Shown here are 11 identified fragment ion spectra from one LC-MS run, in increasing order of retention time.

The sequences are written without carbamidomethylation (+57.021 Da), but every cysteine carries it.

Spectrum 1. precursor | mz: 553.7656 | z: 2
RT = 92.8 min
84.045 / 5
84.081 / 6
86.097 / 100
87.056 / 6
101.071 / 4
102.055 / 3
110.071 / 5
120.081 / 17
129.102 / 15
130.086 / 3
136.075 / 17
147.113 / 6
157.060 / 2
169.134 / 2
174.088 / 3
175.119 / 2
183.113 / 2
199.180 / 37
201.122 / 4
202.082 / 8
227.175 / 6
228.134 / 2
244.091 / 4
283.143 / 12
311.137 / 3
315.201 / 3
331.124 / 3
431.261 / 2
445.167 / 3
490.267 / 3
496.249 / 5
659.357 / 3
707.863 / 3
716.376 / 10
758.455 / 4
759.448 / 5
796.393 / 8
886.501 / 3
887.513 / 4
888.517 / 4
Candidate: FYSNVAYSR [strong]
Matched intensity: 21% | Cleavages seen: 3 of 8 | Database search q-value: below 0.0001 | Order not fixed by the main ion series: F1-Y2, S3-V5, A6-S8
Peak identities:
- 87.056: N immonium
- 120.081: F immonium
- 136.075: Y immonium
- 175.119: y_1
- 283.143: a_2
- 311.137: b_2
- 496.249: y_4
- 796.393: y_7

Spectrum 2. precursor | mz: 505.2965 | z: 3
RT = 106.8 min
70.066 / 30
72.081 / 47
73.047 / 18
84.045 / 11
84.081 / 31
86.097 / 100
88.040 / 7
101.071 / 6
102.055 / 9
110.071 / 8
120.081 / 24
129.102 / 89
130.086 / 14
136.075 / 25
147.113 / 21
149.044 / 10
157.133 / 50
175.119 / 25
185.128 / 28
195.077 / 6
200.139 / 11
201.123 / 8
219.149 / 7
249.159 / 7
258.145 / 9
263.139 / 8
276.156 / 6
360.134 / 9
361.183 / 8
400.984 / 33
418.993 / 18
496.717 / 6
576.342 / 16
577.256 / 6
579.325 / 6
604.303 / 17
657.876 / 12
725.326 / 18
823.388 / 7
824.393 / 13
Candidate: AKYPDRIPVVVEK [strong]
Matched intensity: 57% | Cleavages seen: 4 of 12 | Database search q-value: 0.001 | Order not fixed by the main ion series: A1-K2, P4-V11
Peak identities:
- 70.066: P immonium
- 72.081: V immonium
- 84.045: E-H2O immonium
- 84.081: K-NH3 immonium
- 86.097: L/I immonium
- 88.040: D immonium
- 102.055: E immonium
- 129.102: y_1-H2O
- 130.086: y_1-NH3
- 136.075: Y immonium
- 147.113: y_1
- 200.139: b_2
- 258.145: y_2-H2O
- 276.156: y_2
- 576.342: y_10++
- 579.325: int(PDRIP)
- 657.876: y_11++

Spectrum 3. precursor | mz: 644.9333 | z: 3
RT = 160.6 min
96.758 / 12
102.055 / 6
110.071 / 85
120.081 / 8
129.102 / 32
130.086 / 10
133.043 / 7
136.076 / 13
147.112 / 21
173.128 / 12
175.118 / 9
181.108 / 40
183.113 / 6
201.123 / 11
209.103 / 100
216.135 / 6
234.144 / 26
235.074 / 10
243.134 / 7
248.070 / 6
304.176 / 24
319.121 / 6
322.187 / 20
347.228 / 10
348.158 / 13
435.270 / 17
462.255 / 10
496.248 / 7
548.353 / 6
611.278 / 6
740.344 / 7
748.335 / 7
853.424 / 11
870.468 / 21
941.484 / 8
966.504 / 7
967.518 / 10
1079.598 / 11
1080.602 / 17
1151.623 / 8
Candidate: LSESCFSDCVHDFSSR [strong]
Matched intensity: 25% | Cleavages seen: 5 of 15 | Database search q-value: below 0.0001 | Order not fixed by the main ion series: L1-S2, E3-V10, F13-S15
Peak identities:
- 102.055: E immonium
- 110.071: H immonium
- 120.081: F immonium
- 133.043: C(cam) immonium
- 173.128: a_2
- 175.118: y_1
- 183.113: b_2-H2O
- 201.123: b_2
- 496.248: y_4
- 611.278: y_5
- 748.335: y_6
Probable second peptide in the scan: HALIIYDDLSK, 2+, precursor 644.35. Ions: y_1 147.112, b_2 209.103, y_2 234.144, b_3 322.187, y_3 347.228, b_4 435.270, y_4 462.255, b_5 548.353, y_6 740.344, y_7 853.424, y_9 1079.598

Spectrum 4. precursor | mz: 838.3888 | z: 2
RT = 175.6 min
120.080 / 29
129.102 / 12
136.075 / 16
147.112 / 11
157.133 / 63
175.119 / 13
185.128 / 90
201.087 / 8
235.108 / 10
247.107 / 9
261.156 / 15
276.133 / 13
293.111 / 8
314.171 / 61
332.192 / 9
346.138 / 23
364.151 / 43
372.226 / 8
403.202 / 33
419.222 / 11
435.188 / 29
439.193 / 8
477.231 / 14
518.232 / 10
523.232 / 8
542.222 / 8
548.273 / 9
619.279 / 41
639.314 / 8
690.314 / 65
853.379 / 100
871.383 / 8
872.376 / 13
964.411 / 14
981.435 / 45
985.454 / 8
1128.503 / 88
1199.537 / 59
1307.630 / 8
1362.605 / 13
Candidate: LAEYAFQYATDNNR [very strong]
Matched intensity: 86% | Cleavages seen: 11 of 13 | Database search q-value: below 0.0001 | Order not fixed by the main ion series: L1-A2
Peak identities:
- 120.080: F immonium
- 136.075: Y immonium
- 157.133: a_2
- 175.119: y_1
- 185.128: b_2
- 201.087: int(AE)
- 235.108: int(YA)
- 276.133: int(FQ)
- 293.111: int(EY)
- 314.171: b_3
- 346.138: int(AEY-H2O)
- 364.151: int(AEY)
- 403.202: y_3
- 435.188: int(AEYA)
- 477.231: b_4
- 518.232: y_4
- 548.273: b_5
- 619.279: y_5
- 690.314: y_6
- 853.379: y_7
- 964.411: y_8-NH3
- 981.435: y_8
- 1128.503: y_9
- 1199.537: y_10
- 1362.605: y_11

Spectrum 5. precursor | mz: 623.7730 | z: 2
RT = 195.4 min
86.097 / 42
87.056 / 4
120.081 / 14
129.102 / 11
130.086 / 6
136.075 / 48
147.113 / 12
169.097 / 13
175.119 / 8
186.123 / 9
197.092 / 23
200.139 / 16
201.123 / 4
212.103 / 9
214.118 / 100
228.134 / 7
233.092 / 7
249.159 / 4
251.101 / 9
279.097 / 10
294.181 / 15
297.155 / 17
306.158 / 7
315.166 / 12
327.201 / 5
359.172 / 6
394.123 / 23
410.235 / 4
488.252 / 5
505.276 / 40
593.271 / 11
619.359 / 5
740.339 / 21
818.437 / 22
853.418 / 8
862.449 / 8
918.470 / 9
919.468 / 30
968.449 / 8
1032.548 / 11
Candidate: YDDLFSAEMR [very strong]
Matched intensity: 34% | Cleavages seen: 6 of 9 | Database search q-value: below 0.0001 | Order not fixed by the main ion series: Y1-D2, S6-E8
Peak identities:
- 86.097: L/I immonium
- 120.081: F immonium
- 136.075: Y immonium
- 175.119: y_1
- 251.101: a_2
- 279.097: b_2
- 306.158: y_2
- 394.123: b_3
- 593.271: y_5
- 740.339: y_6
- 853.418: y_7
- 968.449: y_8

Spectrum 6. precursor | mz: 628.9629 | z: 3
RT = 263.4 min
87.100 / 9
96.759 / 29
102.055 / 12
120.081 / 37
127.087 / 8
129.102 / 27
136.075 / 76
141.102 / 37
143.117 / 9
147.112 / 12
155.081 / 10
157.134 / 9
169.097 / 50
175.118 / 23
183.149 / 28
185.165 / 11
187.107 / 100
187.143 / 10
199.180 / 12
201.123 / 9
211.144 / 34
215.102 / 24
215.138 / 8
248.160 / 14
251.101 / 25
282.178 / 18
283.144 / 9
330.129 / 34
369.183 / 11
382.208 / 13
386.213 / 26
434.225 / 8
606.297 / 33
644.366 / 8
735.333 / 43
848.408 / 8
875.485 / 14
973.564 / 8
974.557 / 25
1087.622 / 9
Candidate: DVDYYPGLNLEGYPNR [strong]
Matched intensity: 46% | Cleavages seen: 6 of 15 | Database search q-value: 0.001 | Order not fixed by the main ion series: D1-V2, Y4-L10, G12-Y13, P14-N15
Peak identities:
- 102.055: E immonium
- 127.087: int(PG-CO)
- 136.075: Y immonium
- 155.081: int(PG)
- 175.118: y_1
- 187.107: a_2
- 215.102: b_2
- 330.129: b_3
- 369.183: y_3-NH3
- 382.208: int(PGLN)
- 386.213: y_3
- 606.297: y_5
- 735.333: y_6

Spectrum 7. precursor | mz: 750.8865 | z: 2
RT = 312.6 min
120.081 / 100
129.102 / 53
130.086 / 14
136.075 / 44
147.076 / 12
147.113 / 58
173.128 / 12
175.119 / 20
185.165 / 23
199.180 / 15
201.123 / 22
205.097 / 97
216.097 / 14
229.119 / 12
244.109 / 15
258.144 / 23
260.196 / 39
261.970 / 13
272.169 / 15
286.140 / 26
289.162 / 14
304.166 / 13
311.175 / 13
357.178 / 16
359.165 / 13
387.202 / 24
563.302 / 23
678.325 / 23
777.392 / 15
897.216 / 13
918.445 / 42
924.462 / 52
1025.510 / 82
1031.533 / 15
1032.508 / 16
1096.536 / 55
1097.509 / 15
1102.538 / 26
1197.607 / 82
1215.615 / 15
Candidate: FGVTATFVDTSDLK [very strong]
Matched intensity: 67% | Cleavages seen: 10 of 13 | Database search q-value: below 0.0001 | Order not fixed by the main ion series: F1-G2, T10-D12
Peak identities:
- 120.081: F immonium
- 129.102: y_1-H2O
- 130.086: y_1-NH3
- 147.113: y_1
- 173.128: int(VT-CO)
- 201.123: int(VT)
- 205.097: b_2
- 229.119: int(DL)
- 258.144: int(GVT)
- 260.196: y_2
- 304.166: b_3
- 387.202: b_4-H2O
- 563.302: y_5
- 678.325: y_6
- 777.392: y_7
- 924.462: y_8
- 1025.510: y_9
- 1096.536: y_10
- 1197.607: y_11

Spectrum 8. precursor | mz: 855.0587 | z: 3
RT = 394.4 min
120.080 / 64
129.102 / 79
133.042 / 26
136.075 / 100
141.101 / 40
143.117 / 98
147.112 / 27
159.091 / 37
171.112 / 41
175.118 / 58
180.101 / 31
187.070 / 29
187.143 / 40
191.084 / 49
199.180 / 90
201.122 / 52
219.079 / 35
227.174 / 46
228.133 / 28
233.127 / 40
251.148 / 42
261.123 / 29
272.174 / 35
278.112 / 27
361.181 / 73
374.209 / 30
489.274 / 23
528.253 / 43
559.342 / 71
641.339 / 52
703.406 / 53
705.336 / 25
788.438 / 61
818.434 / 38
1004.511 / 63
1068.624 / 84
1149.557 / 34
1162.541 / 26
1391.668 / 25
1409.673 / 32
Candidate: LLM(+15.99)AGYDDYNCNIWDTLKGER [strong]
Matched intensity: 35% | Cleavages seen: 9 of 20 | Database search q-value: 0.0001 | Order not fixed by the main ion series: A4-N10, C11-I13, T16-L17, G19-E20
Peak identities:
- 133.042: C(cam) immonium
- 136.075: Y immonium
- 159.091: W immonium
- 175.118: y_1
- 199.180: a_2
- 227.174: b_2
- 361.181: y_3
- 374.209: b_3
- 489.274: y_4
- 703.406: y_6
- 818.434: y_7
- 1004.511: y_8
- 1391.668: y_11

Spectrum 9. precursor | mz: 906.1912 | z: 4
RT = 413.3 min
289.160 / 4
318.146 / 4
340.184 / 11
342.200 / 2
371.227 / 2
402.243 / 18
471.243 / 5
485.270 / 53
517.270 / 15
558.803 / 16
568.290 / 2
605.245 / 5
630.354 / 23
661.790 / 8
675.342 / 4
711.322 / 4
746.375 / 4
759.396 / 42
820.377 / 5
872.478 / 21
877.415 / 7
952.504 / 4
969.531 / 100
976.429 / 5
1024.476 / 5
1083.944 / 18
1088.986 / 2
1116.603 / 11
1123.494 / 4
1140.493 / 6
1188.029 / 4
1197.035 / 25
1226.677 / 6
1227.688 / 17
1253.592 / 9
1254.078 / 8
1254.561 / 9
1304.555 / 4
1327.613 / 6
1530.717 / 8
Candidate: LIGSLTEYHQDCIKEMEETDIFPIEIDLNR [strong]
Matched intensity: 73% | Cleavages seen: 13 of 29 | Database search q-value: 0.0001 | Order not fixed by the main ion series: L1-S4, L5-I13, K14-E17, T19-D20, N29-R30
Peak identities:
- 289.160: y_2
- 340.184: int(PIE)
- 342.200: int(IDL)
- 371.227: b_4
- 402.243: y_3
- 471.243: int(IEID)
- 485.270: y_8++
- 517.270: y_4
- 558.803: y_9++
- 630.354: y_5
- 759.396: y_6
- 872.478: y_7
- 952.504: y_8-NH3
- 969.531: y_8
- 1024.476: b_17++
- 1088.986: b_18++
- 1116.603: y_9
- 1188.029: b_20-H2O++
- 1197.035: b_20++
- 1530.717: b_13

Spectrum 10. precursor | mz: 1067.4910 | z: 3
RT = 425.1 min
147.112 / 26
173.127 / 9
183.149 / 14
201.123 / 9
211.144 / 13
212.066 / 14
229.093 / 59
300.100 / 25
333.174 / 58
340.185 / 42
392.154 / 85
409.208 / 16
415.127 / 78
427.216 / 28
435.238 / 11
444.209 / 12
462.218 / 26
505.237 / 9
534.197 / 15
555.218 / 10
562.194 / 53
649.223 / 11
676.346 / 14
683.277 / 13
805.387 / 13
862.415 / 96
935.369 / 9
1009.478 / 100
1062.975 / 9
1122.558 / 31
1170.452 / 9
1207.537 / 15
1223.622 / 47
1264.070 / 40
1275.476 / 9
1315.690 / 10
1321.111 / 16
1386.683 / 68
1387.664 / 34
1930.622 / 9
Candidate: NNYYGAESASMSPLESLYTLFGETLEGEK [very strong]
Matched intensity: 70% | Cleavages seen: 15 of 28 | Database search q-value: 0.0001 | Order not fixed by the main ion series: G5-A6, E7-S12, P13-L17, T24-L25, G27-E28
Peak identities:
- 147.112: y_1
- 173.127: int(SL-CO)
- 183.149: int(PL-CO)
- 201.123: int(SL)
- 211.144: int(PL)
- 212.066: b_2-NH3
- 229.093: b_2
- 333.174: y_3
- 340.185: int(PLE)
- 392.154: b_3
- 427.216: int(SPLE)
- 444.209: y_4-H2O
- 462.218: y_4
- 505.237: y_9++
- 555.218: b_4
- 676.346: y_6
- 683.277: b_6
- 805.387: y_7
- 862.415: y_8
- 1009.478: y_9
- 1122.558: y_10
- 1170.452: b_11-H2O
- 1223.622: y_11
- 1275.476: b_12
- 1386.683: y_12

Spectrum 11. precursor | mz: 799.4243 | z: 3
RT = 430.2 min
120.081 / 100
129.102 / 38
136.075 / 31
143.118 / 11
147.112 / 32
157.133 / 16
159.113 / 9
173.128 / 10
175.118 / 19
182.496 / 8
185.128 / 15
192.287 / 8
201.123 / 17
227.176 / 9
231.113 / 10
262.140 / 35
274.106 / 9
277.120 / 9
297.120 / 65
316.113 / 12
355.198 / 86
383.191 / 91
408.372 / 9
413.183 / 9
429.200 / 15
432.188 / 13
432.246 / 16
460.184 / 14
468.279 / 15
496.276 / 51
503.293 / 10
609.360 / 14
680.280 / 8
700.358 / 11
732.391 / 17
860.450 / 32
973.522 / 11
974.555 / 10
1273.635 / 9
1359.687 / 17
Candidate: (-17.03)-QSALILAEDISGEILQSNVAVDK [strong]
Matched intensity: 51% | Cleavages seen: 9 of 22 | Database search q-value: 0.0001 | Order not fixed by the main ion series: Q1-L4, A7-I14, S17-V19, A20-V21
Peak identities:
- 129.102: y_1-H2O
- 147.112: y_1
- 262.140: y_2
- 316.113: int(AED)
- 355.198: a_4
- 383.191: b_4
- 429.200: int(LAED)
- 432.246: y_4
- 468.279: a_5
- 496.276: b_5
- 609.360: b_6
- 732.391: y_7
- 860.450: y_8
- 973.522: y_9

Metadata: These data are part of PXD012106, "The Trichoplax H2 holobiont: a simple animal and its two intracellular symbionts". The material is from Trichoplax sp. H2. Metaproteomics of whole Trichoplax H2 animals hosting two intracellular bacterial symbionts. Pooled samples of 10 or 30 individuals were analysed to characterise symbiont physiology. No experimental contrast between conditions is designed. The sample: material: whole animals. Enzyme used for proteolysis: trypsin. Instrument: Q Exactive, HCD.